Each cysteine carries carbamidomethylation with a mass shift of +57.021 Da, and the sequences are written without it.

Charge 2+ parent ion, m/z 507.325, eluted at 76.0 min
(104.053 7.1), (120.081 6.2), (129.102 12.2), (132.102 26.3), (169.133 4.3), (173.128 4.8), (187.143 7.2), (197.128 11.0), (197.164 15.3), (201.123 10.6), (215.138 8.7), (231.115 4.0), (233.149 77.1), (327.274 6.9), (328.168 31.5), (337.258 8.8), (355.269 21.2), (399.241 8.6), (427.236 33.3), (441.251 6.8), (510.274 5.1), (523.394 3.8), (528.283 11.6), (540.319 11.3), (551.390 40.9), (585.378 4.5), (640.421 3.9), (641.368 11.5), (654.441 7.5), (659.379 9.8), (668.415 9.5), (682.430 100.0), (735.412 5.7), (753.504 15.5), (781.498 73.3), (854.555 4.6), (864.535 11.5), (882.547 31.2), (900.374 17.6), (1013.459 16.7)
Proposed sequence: KILPVMVTL
Assignment confidence: confident
Chemical formula: C48H88N10O11S; Share of listed intensity explained: 81%; Bonds covered: 5 of 8; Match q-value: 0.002; Protein: Solute carrier family 15 member 3 (SLC15A3, Q8IY34); Residues the ladder does not order: K1-L3, P4-V5
Assigned peaks:
- b6, 682.430
- y2, 233.149
- b7, 781.498
- b5, 551.390
- internal PVMV, 427.236
- internal PVM, 328.168
- b8, 882.547
- y1, 132.102
- b3, 355.269
- a7, 753.504
- internal PVMVT, 528.283
- y6-H2O, 641.368
- b8-H2O, 864.535
- internal PV, 197.128
- internal VT, 201.123
- y6, 659.379
- b3-H2O, 337.258
- y2-H2O, 215.138
- Imm-M, 104.053
- a3, 327.274
- internal LPVM, 441.251
- internal VT-CO, 173.128
- a8, 854.555
- internal PV-CO, 169.133
- internal VM, 231.115
- a5, 523.394

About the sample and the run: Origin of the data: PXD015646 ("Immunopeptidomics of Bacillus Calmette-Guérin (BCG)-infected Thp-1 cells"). Proteolytic digestion was not part of the sample preparation. Analysis was carried out on Orbitrap Fusion Lumos.